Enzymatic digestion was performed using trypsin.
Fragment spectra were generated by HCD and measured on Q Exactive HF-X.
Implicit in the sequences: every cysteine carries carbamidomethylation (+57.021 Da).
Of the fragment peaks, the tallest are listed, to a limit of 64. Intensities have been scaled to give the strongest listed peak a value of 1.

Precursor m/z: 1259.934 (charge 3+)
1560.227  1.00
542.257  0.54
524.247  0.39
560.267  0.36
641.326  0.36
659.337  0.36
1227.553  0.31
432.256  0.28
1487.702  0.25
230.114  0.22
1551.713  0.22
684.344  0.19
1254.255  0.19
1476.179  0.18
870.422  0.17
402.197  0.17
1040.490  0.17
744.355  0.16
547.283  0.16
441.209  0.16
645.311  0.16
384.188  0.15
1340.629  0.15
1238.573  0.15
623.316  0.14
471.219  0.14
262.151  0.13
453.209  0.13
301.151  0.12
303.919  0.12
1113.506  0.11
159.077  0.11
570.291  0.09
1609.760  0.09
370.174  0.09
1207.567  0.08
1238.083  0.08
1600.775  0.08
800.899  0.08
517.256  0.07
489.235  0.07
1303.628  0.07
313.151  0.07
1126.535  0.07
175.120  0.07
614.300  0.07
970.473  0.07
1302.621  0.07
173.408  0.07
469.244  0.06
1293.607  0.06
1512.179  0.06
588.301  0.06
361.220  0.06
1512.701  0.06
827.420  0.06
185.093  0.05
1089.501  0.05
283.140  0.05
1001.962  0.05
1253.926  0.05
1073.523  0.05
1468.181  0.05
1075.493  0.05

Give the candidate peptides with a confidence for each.
1. SAAATSAVPAPNHQPEVFCNQIFINNEWHDAVSR (prob. 99%)

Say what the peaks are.
175.120 y1 | 262.151 y2 | 361.220 y3 | 432.256 y4 | 547.283 y5 | 684.344 y6 | 870.422 y7 | 1113.506 y9 | 1227.553 y10 | 1340.629 y11 | 1487.702 y12 | 744.355 y12++ | 1600.775 y13 | 800.899 y13++ | 1001.962 y16++ | 1075.493 y17++ | 1238.083 y20++ | 1476.179 y24++ | 1560.227 y26++ | 1609.760 y27++ | 159.077 b2 | 230.114 b3 | 301.151 b4 | 402.197 b5 | 489.235 b6 | 560.267 b7 | 659.337 b8 | 827.420 b10 | 588.301 b13++ | 1303.628 b14 | 1089.501 b21++ | 1293.607 y21-NH3++ | 1551.713 y26-NH3++ | 283.140 b4-H2O | 384.188 b5-H2O | 471.219 b6-H2O | 542.257 b7-H2O | 641.326 b8-H2O | 1512.701 b16-NH3 | 1253.926 precursor-H2O+++ | 1254.255 precursor-NH3+++ | 517.256 PAPNH internal | 645.311 PAPNHQ internal

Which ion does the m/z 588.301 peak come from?
m/z 588.301 corresponds to b13++, i.e. the first 13 residues (SAAATSAVPAPNH), charge 2+.